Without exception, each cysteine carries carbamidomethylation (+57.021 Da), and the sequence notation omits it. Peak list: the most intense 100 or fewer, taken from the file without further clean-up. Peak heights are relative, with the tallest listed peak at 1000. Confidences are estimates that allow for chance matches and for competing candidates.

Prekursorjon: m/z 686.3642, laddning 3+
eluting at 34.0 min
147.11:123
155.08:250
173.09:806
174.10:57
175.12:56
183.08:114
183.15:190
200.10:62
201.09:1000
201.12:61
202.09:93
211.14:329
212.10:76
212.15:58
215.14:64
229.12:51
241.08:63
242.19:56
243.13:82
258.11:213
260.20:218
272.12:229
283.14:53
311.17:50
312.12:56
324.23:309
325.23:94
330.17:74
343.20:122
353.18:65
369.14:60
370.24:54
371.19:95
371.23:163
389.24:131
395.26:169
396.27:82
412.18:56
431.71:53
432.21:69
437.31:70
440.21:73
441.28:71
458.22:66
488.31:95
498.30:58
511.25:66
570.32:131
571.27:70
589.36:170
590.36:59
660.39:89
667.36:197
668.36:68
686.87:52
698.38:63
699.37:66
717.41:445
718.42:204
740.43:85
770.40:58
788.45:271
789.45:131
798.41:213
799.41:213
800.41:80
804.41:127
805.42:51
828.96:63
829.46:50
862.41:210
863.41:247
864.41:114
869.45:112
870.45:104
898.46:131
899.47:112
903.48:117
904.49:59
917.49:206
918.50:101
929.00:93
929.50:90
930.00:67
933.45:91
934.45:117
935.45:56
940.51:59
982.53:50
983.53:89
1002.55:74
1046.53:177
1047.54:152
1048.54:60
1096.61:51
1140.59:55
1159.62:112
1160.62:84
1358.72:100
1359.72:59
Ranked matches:
1. AEAEGLKAQLEEAGATVEIK | 0.99
Mods: none
Formula: C88H149N23O33
Calculated monoisotopic mass: 2056.0688 Da
Precursor error: +1.0 ppm
Backbone bonds with an ion: 17 of 19
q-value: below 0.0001
Measured neutral mass: 2056.071 Da
Residues the ladder does not order: A1-E2, G5-L6
Peaks accounted for: y_1 = 147.11, y_2 = 260.20, y_3 = 389.24, y_4 = 488.31, y_5 = 589.36, y_6 = 660.39, y_7 = 717.41, y_8 = 788.45, y_9 = 917.49, y_10 = 1046.53, y_11 = 1159.62, y_13 = 1358.72, y_16^2 = 828.96, y_18^2 = 929.00, b_2 = 201.09, b_3 = 272.12, b_6 = 571.27, b_7 = 699.37, b_8 = 770.40, b_9 = 898.46, b_11 = 1140.59, y_2-18 = 242.19, y_3-18 = 371.23, b_2-18 = 183.08, a_2 = 173.09, internal AQ = 200.10, internal TV = 201.12, internal LE-28 = 215.14, internal VE = 229.12, internal LE = 243.13, internal AEG = 258.11, internal TVE = 330.17, internal QLE-18 = 353.18, internal GLKA = 370.24, internal QLE = 371.19, internal LKAQ = 441.28, a_2 M+1 = 174.10, b_2 M+1 = 202.09, y_5 M+1 = 590.36, y_7 M+1 = 718.42, y_8 M+1 = 789.45, y_16^2 M+1 = 829.46, b_9 M+1 = 899.47, y_9 M+1 = 918.50, y_18^2 M+1 = 929.50, y_18^2 M+2 = 930.00, y_10 M+1 = 1047.54, y_10 M+2 = 1048.54, y_11 M+1 = 1160.62, y_13 M+1 = 1359.72
Likely co-fragmented peptide: LPLLAPM[Oxidation]SEVAGR (2+, m/z 685.38): y_1 = 175.12, b_2 = 211.14, b_3 = 324.23, b_4 = 437.31, y_8 = 862.41, y_9 = 933.45

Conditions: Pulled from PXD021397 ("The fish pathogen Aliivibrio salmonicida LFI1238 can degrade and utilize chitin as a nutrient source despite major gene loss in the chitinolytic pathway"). Sampled organism(s): Aliivibrio salmonicida LFI1238. Sample conditions: strain: LFI1238; medium: minimal medium with 1% beta-chitin as sole carbon source; time: mid-exponential phase. Proteins were cut into peptides with trypsin. Instrument = Q Exactive; fragmentation = HCD.